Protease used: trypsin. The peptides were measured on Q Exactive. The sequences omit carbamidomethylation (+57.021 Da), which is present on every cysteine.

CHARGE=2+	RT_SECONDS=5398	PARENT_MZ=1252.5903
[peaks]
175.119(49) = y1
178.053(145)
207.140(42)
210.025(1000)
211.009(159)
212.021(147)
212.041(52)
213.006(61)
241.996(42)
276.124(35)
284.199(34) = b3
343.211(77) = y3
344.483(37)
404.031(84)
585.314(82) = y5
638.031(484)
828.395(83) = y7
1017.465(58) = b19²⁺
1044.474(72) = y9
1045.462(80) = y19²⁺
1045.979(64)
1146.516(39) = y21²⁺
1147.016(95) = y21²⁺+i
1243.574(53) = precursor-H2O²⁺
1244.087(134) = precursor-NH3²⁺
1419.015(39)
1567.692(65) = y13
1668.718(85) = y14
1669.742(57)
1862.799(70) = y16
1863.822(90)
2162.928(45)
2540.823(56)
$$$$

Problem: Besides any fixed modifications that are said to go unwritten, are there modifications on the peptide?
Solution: No, none.

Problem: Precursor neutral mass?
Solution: First m/z − 1.00728, then × 2: 2503.166 Da.

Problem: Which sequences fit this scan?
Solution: LVAMGGIGHTSCLYTDQDNQPAR, near certain, 99%

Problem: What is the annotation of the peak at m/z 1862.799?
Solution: The peak at m/z 1862.799 belongs to y16, i.e. the last 16 residues (GHTSCLYTDQDNQPAR), charge 1+.